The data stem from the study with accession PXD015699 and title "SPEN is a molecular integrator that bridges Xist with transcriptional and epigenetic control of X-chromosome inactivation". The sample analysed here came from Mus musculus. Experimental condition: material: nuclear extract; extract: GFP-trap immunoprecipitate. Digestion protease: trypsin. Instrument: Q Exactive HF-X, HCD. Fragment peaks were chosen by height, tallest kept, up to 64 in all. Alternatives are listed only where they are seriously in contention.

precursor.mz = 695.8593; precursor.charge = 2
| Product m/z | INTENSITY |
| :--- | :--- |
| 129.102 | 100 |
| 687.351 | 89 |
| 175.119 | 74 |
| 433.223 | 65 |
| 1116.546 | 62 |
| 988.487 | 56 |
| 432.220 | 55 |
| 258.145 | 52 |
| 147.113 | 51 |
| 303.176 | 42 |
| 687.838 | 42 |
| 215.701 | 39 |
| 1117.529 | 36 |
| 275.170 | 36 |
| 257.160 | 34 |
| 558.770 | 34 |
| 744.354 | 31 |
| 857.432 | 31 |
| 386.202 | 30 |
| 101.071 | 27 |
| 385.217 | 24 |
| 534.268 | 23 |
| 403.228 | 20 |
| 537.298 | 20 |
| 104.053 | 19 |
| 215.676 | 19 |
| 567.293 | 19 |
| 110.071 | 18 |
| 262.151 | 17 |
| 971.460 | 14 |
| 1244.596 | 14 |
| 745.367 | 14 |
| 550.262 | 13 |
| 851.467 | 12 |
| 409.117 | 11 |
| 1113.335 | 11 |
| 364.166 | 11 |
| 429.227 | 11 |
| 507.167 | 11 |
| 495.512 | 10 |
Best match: KQRDSEIMQQK
Assignment confidence: 99%
Calculated monoisotopic mass: 1389.7034 Da
Mass error: +0.4 ppm
Backbone bonds with an ion: 7 of 10
Order not fixed by the main ion series: K1-Q2, R3-D4, S5-E6
Matched peaks:
* 147.11 = y1
* 275.17 = y2
* 403.23 = y3
* 534.27 = y4
* 432.22 = y7^2
* 257.16 = b2
* 744.35 = b6
* 857.43 = b7
* 429.23 = b7^2
* 988.49 = b8
* 1116.55 = b9
* 558.77 = b9^2
* 1244.60 = b10
* 129.10 = y1-H2O
* 258.15 = y2-NH3
* 385.22 = y3-H2O
* 386.20 = y3-NH3
* 1117.53 = y9-NH3
* 364.17 = b6-NH3^2
* 971.46 = b8-NH3
* 550.26 = b9-NH3^2
* 687.35 = parent-NH3^2
* 101.07 = immonium Q
* 104.05 = immonium M